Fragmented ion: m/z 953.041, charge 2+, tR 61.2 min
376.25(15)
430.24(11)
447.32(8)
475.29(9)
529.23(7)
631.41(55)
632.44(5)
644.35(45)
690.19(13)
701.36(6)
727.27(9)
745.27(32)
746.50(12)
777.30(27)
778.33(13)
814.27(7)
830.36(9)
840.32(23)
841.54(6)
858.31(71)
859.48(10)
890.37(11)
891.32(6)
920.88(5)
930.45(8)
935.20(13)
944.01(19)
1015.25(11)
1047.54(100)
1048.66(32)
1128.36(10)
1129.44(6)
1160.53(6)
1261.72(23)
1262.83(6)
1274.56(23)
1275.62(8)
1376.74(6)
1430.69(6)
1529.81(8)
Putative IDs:
- (tmt)-AEVN(deam)TIPGFDGVVK(tmt) | 99%
Modified residues: a TMT 6/10/11-plex tag on the N-terminus, deamidation on N4 and a TMT 6/10/11-plex tag on K14; Intensity explained: 77%; Source protein: Propionyl-CoA carboxylase alpha chain, mitochondrial (PCCA, P05165); Position in protein: 187-200; Species: Homo sapiens
Fragment ions:
| m/z | ion |
|---|---|
| 1047.54 | y8 |
| 858.31 | b6 |
| 631.41 | y4 |
| 644.35 | b4 |
| 1048.66 | y8 iso1 |
| 745.27 | b5 |
| 840.32 | b6-H2O |
| 1261.72 | y10 |
| 1274.56 | b10 |
| 944.01 | p-H2O(2+) |
| 376.25 | y1 |
| 430.24 | b2 |
| 859.48 | b6 iso1 |
| 475.29 | y2 |
| 830.36 | a6 |
| 727.27 | b5-H2O |
| 1529.81 | b13 |
| 1275.62 | b10 iso1 |
| 529.23 | b3 |
| 1430.69 | b12 |
| 1376.74 | y11 |
| 1262.83 | y10 iso1 |
| 1160.53 | y9 |
| 632.44 | y4 iso1 |

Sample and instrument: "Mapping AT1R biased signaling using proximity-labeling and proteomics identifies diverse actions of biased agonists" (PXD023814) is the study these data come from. The sample comes from Homo sapiens. Sample details: material: cells (streptavidin-enriched proximity-labeled proteins); genotype: doxycycline-inducible AT1R-APEX overexpression; extract: biotin-streptavidin enrichment; method: TMT multiplexed labeling, Orbitrap. The protein sample was treated with trypsin for digestion. Acquired with CID fragmentation. Fragment m/z values are accurate only to about 0.5.